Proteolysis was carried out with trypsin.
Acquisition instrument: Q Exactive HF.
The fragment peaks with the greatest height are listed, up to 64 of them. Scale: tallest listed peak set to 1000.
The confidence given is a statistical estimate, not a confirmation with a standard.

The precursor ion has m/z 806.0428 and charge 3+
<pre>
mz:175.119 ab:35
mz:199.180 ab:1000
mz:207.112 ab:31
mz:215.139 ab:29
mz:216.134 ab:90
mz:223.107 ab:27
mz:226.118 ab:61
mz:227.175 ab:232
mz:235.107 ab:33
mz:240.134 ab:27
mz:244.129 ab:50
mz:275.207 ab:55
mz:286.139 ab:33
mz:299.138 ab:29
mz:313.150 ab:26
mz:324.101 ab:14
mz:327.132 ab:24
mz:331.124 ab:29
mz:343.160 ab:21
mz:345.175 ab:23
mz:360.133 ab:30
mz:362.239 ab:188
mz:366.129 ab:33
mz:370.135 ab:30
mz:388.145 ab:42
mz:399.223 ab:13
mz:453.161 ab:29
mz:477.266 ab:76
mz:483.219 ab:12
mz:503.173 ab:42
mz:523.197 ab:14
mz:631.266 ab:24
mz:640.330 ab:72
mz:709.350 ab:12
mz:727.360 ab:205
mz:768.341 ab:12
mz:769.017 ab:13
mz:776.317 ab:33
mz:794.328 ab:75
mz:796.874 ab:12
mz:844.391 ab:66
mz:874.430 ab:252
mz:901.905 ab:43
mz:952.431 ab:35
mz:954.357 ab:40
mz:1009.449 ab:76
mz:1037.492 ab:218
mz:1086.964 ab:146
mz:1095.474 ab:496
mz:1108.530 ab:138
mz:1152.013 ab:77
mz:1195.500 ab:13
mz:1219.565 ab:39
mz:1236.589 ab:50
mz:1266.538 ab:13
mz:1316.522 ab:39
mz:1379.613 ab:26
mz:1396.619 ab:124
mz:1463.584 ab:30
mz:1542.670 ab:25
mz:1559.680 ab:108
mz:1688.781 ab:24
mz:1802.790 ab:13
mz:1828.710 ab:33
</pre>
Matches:
1) IIGDNTDKYC[Carbamidomethyl]QAYFSYDSKK [0.99]
Formula: C107H158N26O36S | Theoretical neutral mass: 2415.1053 Da | Precursor error: +0.5 ppm | Matched intensity: 85% | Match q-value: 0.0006 | Measured neutral mass: 2415.107 Da | Residues the ladder does not order: G3-D4
Explained peaks: 199.18 [a2], 1095.47 [y18^2], 874.43 [y7], 227.18 [b2], 1037.49 [y8], 727.36 [y6], 362.24 [y3], 1086.96 [y18-17^2], 1108.53 [y9], 1396.62 [y11], 1559.68 [y12], 216.13 [SK internal], 1152.01 [y19^2], 1009.45 [y16^2], 477.27 [y4], 640.33 [y5], 844.39 [y13^2], 275.21 [y2], 1236.59 [y10], 244.13 [DK internal], 901.91 [y14^2], 388.15 [GDNT internal], 1219.57 [y10-17], 952.43 [y15^2], 286.14 [IGD internal], 366.13 [SYD internal], 235.11 [AY internal], 207.11 [AY-28 internal], 360.13 [C[Carbamidomethyl]QA internal], 453.16 [SYDS internal], 331.12 [DNT internal], 1379.61 [b12], 345.18 [TDK internal], 523.20 [YC[Carbamidomethyl]QA internal], 324.10 [YC[Carbamidomethyl] internal], 399.22 [b4], 1802.79 [y14], 709.35 [y6-18], 768.34 [y19^3]